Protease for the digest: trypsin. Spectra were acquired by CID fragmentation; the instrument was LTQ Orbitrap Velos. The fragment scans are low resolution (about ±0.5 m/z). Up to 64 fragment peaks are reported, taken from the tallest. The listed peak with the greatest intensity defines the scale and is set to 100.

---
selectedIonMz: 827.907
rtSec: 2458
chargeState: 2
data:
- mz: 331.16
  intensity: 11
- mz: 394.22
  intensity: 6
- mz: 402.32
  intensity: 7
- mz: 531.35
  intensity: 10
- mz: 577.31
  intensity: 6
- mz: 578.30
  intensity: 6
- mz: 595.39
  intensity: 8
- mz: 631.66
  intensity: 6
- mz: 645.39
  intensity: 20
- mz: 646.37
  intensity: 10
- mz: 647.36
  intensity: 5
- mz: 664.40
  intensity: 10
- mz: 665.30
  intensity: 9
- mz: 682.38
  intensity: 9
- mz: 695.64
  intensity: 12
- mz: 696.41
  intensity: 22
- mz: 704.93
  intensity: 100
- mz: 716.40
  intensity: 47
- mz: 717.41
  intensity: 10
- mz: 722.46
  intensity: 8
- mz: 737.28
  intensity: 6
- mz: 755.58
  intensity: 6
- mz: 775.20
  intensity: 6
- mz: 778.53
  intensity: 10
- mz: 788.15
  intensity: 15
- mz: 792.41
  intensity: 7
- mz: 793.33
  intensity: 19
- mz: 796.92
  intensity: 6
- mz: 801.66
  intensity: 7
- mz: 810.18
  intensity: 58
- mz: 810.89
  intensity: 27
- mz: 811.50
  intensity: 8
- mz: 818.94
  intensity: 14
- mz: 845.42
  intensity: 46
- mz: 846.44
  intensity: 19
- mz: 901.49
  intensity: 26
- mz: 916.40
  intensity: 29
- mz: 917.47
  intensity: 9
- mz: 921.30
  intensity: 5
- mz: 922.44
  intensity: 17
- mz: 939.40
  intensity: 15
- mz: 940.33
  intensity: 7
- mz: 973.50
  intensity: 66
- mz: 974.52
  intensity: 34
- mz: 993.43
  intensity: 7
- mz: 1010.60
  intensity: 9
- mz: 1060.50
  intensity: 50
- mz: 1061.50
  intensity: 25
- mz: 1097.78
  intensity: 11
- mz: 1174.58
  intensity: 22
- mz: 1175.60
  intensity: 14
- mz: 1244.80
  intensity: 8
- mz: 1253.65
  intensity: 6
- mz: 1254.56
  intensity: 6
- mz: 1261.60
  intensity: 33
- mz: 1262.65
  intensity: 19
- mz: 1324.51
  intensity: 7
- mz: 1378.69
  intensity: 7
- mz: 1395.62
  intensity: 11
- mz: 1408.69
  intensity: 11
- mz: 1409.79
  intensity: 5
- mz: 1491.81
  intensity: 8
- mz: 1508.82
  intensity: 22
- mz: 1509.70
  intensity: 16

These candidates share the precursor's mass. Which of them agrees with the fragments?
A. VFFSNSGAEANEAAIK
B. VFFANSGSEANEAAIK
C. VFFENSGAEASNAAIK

Pick A, VFFSNSGAEANEAAIK.

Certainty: 99%
Annotation: 704.93 = y14^2+, 973.50 = y10, 810.18 = b8, 1060.50 = y11, 716.40 = y7, 845.42 = y8, 974.52 = y10 isotope, 1261.60 = y13, 916.40 = y9, 1061.50 = y11 isotope, 1508.82 = b15, 1174.58 = y12, 645.39 = y6, 793.33 = b8-NH3, 846.44 = y8 isotope, 1262.65 = y13 isotope, 922.44 = b9-NH3, 1509.70 = b15 isotope, 939.40 = b9, 818.94 = parent-H2O^2+, 1175.60 = y12 isotope, 1395.62 = b14, 1408.69 = y14, 331.16 = y3, 717.41 = y7 isotope, 778.53 = y15^2+, 664.40 = b6-H2O, 646.37 = y6 isotope, 531.35 = y5, 1010.60 = b10, 682.38 = b6, 917.47 = y9 isotope, 595.39 = b5, 722.46 = b7-NH3, 1324.51 = b13, 940.33 = b9 isotope, 402.32 = y4, 1378.69 = b14-NH3, 792.41 = b8-H2O, 993.43 = b10-NH3, 577.31 = b5-H2O, 1253.65 = b12, 1254.56 = b12 isotope, 394.22 = b3, 1409.79 = y14 isotope, 921.30 = b9-H2O